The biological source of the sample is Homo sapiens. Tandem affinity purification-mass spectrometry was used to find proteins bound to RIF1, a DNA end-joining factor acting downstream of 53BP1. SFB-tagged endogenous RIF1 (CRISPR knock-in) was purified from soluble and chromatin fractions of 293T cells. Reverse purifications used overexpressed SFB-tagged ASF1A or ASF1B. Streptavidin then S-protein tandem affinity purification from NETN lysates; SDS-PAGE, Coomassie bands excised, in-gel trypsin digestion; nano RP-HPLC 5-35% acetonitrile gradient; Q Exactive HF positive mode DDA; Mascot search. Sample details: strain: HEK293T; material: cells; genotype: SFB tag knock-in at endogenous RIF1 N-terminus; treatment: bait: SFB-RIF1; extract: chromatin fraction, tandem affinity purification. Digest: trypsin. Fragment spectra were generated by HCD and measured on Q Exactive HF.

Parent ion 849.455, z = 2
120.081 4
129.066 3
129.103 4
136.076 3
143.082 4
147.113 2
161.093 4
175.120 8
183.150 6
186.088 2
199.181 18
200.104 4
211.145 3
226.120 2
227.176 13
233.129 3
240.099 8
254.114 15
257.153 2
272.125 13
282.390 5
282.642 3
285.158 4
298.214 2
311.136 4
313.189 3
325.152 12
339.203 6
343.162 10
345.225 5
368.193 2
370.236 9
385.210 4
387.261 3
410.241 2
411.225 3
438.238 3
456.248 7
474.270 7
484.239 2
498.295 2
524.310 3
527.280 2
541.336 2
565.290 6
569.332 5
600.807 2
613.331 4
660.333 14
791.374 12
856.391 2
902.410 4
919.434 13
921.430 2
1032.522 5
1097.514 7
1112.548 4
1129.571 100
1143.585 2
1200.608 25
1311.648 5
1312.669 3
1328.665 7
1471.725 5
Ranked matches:
1. LIE[Methyl]QAPIQMGEEAVR (probable, 90%)
Formula: C73H124N20O24S | Calculated monoisotopic mass: 1696.8818 Da | Backbone bonds with an ion: 11 of 14 | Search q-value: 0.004 | Residues whose order the peaks leave open: G10-E11, A13-V14
Annotation:
y1 175.120
internal PI-28 183.150
a2 199.181
internal QA 200.104
internal PI 211.145
b2 227.176
internal E[Methyl]Q-18 254.114
internal IE[Methyl] 257.153
internal E[Methyl]Q 272.125
internal E[Methyl]QA-18 325.152
internal PIQ 339.203
internal E[Methyl]QA 343.162
y3 345.225
b3 370.236
internal IE[Methyl]Q 385.210
internal QAPI 410.241
internal IE[Methyl]QA 456.248
y4 474.270
b4 498.295
a5 541.336
y10^2 565.290
b5 569.332
y11^2 600.807
y6 660.333
y7 791.374
y8-17 902.410
y8 919.434
y9 1032.522
y10-17 1112.548
y10 1129.571
y11 1200.608
y12-17 1311.648
y12 1328.665
y13 1471.725